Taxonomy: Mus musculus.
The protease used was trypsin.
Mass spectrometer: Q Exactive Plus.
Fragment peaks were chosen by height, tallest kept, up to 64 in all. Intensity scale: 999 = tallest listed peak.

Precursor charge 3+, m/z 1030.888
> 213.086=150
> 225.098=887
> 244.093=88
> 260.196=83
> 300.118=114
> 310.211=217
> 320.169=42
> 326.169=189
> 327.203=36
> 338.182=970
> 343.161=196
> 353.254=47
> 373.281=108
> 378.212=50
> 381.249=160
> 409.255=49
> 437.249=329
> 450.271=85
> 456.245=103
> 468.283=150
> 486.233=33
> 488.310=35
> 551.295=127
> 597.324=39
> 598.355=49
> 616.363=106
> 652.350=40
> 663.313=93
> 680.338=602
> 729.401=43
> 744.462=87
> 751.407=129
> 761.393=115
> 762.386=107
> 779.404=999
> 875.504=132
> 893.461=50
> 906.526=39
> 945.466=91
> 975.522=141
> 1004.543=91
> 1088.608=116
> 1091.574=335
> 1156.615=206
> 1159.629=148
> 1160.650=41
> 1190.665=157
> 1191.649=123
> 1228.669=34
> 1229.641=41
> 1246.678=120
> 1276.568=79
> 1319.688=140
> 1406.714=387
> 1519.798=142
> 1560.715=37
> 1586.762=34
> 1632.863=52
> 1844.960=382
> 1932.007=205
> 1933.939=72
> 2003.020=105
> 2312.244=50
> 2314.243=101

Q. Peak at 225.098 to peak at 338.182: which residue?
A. Gap: 113.084 | Match: leucine or isoleucine (L/I) | Residue mass: 113.084

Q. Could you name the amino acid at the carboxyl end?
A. Lysine, written K.

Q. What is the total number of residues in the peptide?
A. Residue count: 28.

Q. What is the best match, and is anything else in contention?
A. SHLVNEVPVLASPDLLSEVSEMKQDLIK (almost certain, 99%)

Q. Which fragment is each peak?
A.
* 213.09 = int(PD)
* 225.10 = b(2)
* 244.09 = int(NE)
* 260.20 = y(2)
* 300.12 = int(SPD)
* 310.21 = int(PVL)
* 320.17 = b(3)-18
* 326.17 = int(EVP)
* 327.20 = int(LVN)
* 338.18 = b(3)
* 343.16 = int(VNE)
* 373.28 = y(3)
* 381.25 = int(PVLA)
* 409.26 = a(4)
* 437.25 = b(4)
* 456.25 = int(LVNE)
* 468.28 = int(PVLAS)
* 488.31 = y(4)
* 551.30 = b(5)
* 598.36 = y(5)-18
* 616.36 = y(5)
* 663.31 = b(6)-17
* 680.34 = b(6)
* 744.46 = y(6)
* 751.41 = y(13)-18^2
* 761.39 = b(7)-18
* 762.39 = b(7)-17
* 779.40 = b(7)
* 875.50 = y(7)
* 975.52 = b(9)
* 1004.54 = y(8)
* 1088.61 = b(10)
* 1091.57 = y(9)
* 1156.62 = y(21)^2
* 1159.63 = b(11)
* 1228.67 = b(12)-18
* 1229.64 = b(12)-17
* 1246.68 = b(12)
* 1319.69 = y(11)
* 1406.71 = y(12)
* 1519.80 = y(13)
* 1632.86 = y(14)
* 1844.96 = y(16)
* 1932.01 = y(17)
* 2003.02 = y(18)
* 2312.24 = y(21)